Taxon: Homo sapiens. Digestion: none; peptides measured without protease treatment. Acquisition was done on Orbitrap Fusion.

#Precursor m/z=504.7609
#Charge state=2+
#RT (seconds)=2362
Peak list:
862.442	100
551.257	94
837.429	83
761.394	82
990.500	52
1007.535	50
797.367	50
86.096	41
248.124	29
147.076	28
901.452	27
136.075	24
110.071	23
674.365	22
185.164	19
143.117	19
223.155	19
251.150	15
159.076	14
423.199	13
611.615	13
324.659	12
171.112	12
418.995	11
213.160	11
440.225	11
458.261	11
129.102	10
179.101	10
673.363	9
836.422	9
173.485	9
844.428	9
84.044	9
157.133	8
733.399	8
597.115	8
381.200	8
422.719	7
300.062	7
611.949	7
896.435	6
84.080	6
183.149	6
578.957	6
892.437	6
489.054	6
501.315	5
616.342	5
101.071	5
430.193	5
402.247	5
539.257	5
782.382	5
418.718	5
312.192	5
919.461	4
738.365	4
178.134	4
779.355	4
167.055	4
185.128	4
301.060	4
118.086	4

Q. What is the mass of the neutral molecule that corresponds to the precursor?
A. 1007.507 Da, where the mass equals 2 times (m/z − 1.00728).

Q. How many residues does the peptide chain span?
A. Its length is 10 residues.

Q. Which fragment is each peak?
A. 862.442 [b8]; 551.257 [b5]; 761.394 [b7]; 86.096 [imm(L/I)]; 248.124 [y3]; 147.076 [y2]; 901.452 [b9-H2O]; 110.071 [imm(H)]; 143.117 [int. IG-CO]; 223.155 [a2]; 251.150 [b2]; 159.076 [int. TG]; 423.199 [b4]; 324.659 [b6++]; 171.112 [int. IG]; 458.261 [y5]; 844.428 [b8-H2O]; 84.044 [imm(Q-NH3)]; 733.399 [a7]; 381.200 [b7++]; 422.719 [b8-H2O++]; 101.071 [imm(Q)]; 312.192 [int. PLT]; 919.461 [b9]

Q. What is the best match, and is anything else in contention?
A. HIGDQPLTGA
Probability: 0.99
Not ruled out: none close

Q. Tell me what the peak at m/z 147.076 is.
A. m/z 147.076: y2, the last 2 residues (GA), charge 1+.

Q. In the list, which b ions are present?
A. b2, b4, b5, b6, b7, b8 and b9.

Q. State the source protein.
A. Flavin reductase (NADPH) (BLVRB, P30043), residues 153 to 162.